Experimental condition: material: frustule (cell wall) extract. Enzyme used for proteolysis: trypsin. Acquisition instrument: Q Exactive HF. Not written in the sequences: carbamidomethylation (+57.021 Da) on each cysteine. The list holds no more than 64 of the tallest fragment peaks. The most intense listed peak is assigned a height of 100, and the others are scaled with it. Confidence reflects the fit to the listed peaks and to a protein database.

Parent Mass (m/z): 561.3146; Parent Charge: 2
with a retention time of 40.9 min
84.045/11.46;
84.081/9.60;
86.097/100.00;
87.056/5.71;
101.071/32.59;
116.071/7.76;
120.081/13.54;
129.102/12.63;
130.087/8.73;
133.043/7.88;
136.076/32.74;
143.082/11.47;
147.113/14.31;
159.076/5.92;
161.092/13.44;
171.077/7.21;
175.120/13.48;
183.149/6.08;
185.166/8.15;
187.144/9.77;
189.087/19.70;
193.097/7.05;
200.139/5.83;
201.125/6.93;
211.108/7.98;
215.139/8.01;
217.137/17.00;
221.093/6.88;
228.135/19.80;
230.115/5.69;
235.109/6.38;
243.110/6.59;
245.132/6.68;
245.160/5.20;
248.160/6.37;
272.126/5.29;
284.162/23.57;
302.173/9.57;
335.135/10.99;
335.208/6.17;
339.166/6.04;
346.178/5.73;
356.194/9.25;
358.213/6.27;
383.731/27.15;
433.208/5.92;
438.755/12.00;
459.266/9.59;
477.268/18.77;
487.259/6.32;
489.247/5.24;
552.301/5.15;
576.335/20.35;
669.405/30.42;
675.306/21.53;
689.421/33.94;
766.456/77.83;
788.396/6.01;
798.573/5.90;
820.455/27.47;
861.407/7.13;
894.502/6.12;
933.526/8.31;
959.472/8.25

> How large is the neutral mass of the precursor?
1120.615 Da, calculated as (m/z − 1.00728) × 2.

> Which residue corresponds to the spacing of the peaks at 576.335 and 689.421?
Difference 113.086, in line with leucine or isoleucine (L/I) (residue mass 113.084).

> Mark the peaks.
147.113: y1; 248.160: y2; 477.268: y4; 576.335: y5; 689.421: y6; 820.455: y7; 189.087: b2; 302.173: b3; 433.208: b4; 129.102: y1-18; 130.087: y1-17; 358.213: y3-18; 171.077: b2-18; 284.162: b3-18; 161.092: a2; 552.301: precursor-18^2; 346.178: internal TIM; 459.266: internal TIMI; 84.045: immonium Q-17; 84.081: immonium K-17; 86.097: immonium L/I; 101.071: immonium Q

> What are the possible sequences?
STIMIVTQTK - confident

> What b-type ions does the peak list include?
b2, b3 and b4.

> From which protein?
Uncharacterized protein (CAUS1442_LOCUS8362, A0A7R9WVT8), residues 170 to 179.

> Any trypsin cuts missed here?
Zero.